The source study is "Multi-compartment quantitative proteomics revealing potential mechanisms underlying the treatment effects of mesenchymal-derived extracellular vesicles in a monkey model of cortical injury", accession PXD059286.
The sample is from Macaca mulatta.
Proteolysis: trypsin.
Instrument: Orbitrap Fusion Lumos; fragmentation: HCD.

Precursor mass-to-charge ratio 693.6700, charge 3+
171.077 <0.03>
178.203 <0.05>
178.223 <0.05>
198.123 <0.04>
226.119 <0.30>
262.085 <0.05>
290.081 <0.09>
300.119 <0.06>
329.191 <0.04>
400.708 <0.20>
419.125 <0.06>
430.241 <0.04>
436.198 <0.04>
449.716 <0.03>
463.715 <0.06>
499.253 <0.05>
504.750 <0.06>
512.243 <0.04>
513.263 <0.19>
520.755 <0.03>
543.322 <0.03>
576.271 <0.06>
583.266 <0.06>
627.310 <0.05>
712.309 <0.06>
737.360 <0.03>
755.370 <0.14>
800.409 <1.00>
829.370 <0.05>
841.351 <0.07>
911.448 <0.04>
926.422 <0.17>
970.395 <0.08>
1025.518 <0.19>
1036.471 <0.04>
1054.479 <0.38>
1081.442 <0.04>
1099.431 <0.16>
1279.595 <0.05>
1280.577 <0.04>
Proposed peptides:
1. AGP(+15.99)P(+15.99)GSKGAP(+15.99)GEPQPC(+57.02)LTGPR: long shot
Fragment assignments: internal GP(+15.99) = 171.077, internal PQ-CO = 198.123, internal PQ = 226.119, internal P(+15.99)GE = 300.119, y3 = 329.191, y7^2+ = 400.708, y4 = 430.241, internal P(+15.99)P(+15.99)GSK = 499.253, y9-NH3^2+ = 504.750, y9^2+ = 513.263, y5 = 543.322, b13^2+ = 576.271, b7 = 627.310, b9-H2O = 737.360, b9 = 755.370, y7 = 800.409, y8-NH3 = 911.448, y9 = 1025.518, b12-H2O = 1036.471, b12 = 1054.479, b14 = 1279.595